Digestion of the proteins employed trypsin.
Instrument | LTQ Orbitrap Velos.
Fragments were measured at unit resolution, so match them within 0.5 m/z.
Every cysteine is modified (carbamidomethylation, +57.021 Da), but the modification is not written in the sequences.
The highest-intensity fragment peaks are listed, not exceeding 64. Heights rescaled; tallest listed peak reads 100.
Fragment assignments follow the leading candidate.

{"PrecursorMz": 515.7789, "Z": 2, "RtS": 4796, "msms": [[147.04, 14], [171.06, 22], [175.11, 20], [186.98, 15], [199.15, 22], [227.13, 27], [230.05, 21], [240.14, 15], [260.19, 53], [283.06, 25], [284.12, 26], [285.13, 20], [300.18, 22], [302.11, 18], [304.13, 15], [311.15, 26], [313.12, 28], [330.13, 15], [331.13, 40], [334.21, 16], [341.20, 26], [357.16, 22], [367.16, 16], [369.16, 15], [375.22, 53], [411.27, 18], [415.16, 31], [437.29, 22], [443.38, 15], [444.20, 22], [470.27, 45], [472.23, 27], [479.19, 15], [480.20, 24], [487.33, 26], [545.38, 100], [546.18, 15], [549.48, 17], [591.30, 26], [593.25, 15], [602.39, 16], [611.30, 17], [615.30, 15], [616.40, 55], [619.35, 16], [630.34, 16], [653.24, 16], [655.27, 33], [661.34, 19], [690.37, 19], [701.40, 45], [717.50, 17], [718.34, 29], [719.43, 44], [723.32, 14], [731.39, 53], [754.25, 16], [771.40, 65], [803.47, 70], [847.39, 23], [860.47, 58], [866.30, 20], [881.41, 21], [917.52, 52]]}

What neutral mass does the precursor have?
Result 1029.543 Da; calc: (m/z − 1.00728) × 2.

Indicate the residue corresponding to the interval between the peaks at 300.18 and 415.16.
Here the gap is 114.98, a match for aspartate (D) with its residue mass of 115.03.

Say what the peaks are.
y1+ 147.04; b2+ 171.06; y2+ 260.19; b3+ 300.18; y3+ 375.22; b4+ 415.16; y5+ 545.38; y6+ 616.40; y7+ 731.39; b8+ 771.40; y8+ 860.47; y9+ 917.52

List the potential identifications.
LGEDAGIDIK (99%)

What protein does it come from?
Hypothetical_protein_conserved (CGC20_5990, A0A504X4V3), residues 124 to 133 (shared; other genes: 2).

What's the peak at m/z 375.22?
The annotation at m/z 375.22 is y3+, which stands for the last 3 residues (DIK), charge 1+.

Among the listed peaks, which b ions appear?
b2, b3, b4 and b8.